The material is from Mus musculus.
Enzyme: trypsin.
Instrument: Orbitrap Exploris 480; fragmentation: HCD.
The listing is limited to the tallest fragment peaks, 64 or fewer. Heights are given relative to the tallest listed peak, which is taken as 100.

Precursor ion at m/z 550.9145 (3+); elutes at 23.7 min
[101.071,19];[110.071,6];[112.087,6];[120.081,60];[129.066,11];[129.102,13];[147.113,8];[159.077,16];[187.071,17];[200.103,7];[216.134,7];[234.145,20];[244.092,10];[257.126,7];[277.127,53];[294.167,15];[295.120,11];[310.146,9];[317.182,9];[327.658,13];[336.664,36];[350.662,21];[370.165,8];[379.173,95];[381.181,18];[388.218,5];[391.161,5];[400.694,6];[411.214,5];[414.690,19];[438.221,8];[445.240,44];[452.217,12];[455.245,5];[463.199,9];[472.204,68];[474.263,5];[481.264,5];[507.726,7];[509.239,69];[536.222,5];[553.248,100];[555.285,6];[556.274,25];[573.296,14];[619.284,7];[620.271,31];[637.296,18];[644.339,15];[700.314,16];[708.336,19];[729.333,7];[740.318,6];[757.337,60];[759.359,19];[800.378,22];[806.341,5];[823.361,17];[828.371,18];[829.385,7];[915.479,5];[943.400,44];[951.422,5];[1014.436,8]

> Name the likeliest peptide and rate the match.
{"RHSGDFGADAQGAM(+15.99)SK": 0.99}

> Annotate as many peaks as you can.
101.071 Imm-Q, 110.071 Imm-H, 112.087 Imm-R-NH3, 120.081 Imm-F, 129.066 GA internal, 129.102 y1-H2O, 147.113 y1, 159.077 AD-CO internal, 187.071 AD internal, 200.103 AQ internal, 216.134 y2-H2O, 234.145 y2, 244.092 GAD internal, 257.126 AQG internal, 277.127 b5^2, 294.167 b2, 310.146 y6-H2O^2, 317.182 y3-CH4SO, 350.662 b6^2, 370.165 b7-H2O^2, 379.173 b7^2, 381.181 y3, 388.218 y4-CH4SO, 391.161 DFGA internal, 414.690 b8^2, 438.221 b4, 445.240 y5-CH4SO, 452.217 y4, 463.199 b9-H2O^2, 472.204 b9^2, 507.726 b10^2, 509.239 y5, 536.222 b5-NH3, 553.248 b5, 573.296 y6-CH4SO, 619.284 y6-H2O, 620.271 y6-NH3, 637.296 y6, 644.339 y7-CH4SO, 700.314 b6, 708.336 y7, 757.337 b7, 759.359 y8-CH4SO, 800.378 a8, 806.341 y8-NH3, 823.361 y8, 828.371 b8, 943.400 b9, 951.422 y10, 1014.436 b10

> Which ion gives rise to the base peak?
m/z: 553.248 | Ion: b5 | Description: the first 5 residues (RHSGD), charge 1+